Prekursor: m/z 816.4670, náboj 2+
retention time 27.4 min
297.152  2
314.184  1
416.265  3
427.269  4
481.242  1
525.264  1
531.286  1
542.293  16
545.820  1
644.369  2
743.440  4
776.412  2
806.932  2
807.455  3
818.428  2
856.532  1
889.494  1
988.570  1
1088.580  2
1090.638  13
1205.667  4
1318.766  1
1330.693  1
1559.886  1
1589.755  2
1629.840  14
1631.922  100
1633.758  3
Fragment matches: y3 (416.265); y4 (531.286); y5 (644.369); y6 (743.440); y7 (856.532); y9 (1090.638); y9++ (545.820); y10 (1205.667); y11 (1318.766); b3 (314.184); b4 (427.269); b5 (542.293); b7 (776.412); b8 (889.494); b9 (988.570); b3-NH3 (297.152); b5-NH3 (525.264); precursor-H2O++ (807.455); precursor (1631.922)
Call: [Carbamidomethyl]-AGKLDPHLVLDQLR
ID confidence: weak
Other contenders: AGK[Carbamidomethyl]LDPHLVLDQLR, very weak
The site of the modification is ambiguous.

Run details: The sample material stems from Mus musculus. Experimental condition: material: bone marrow myeloma cells; treatment: immunoprecipitation with anti-YBX1 antibody; extract: YBX1 immunoprecipitate, in-gel trypsin digest. Digestion protease: trypsin. Fragmentation: CID; instrument: Q Exactive HF.